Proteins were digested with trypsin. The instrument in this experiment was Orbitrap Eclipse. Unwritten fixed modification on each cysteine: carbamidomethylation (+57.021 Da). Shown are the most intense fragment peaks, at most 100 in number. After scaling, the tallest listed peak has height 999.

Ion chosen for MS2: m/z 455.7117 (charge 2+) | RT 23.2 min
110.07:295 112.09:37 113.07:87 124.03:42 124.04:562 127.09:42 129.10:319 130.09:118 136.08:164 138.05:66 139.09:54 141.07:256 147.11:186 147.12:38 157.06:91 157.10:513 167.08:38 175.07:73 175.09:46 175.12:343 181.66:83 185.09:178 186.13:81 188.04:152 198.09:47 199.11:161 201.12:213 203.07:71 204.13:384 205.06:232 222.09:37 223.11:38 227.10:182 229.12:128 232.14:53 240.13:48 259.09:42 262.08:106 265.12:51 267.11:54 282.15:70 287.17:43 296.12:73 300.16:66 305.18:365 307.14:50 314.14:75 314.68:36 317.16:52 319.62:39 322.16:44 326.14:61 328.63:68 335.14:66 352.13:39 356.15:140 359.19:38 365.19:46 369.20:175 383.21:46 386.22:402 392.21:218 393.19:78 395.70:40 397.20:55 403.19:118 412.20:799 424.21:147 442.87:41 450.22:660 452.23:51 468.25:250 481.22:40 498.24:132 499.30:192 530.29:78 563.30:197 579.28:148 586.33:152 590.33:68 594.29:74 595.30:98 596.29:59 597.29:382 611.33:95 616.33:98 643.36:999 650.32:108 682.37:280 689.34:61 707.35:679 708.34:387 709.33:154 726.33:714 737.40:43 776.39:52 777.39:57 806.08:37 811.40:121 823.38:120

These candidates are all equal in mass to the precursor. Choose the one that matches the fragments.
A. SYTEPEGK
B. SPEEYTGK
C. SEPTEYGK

B fits best. Matched b and y ions stand at 4 for A, 10 for B and 6 for C.

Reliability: 99%
Fragment matches:
- 147.11: y1
- 204.13: y2
- 305.18: y3
- 468.25: y4
- 597.29: y5
- 726.33: y6
- 823.38: y7
- 412.20: y7 2+
- 185.09: b2
- 314.14: b3
- 129.10: y1-H2O
- 130.09: y1-NH3
- 186.13: y2-H2O
- 287.17: y3-H2O
- 579.28: y5-H2O
- 403.19: y7-H2O 2+
- 167.08: b2-H2O
- 296.12: b3-H2O
- 157.10: a2
- 356.15: int. PEE
- 136.08: imm Y
Probably mixed in: GM(ox)GSLGAM(ox)R, 2+, precursor 456.21. Ions: y1 175.12, b2 205.06, b3 262.08, y2 322.16, y3 393.19, y4 450.22, y5 563.30, y7 707.35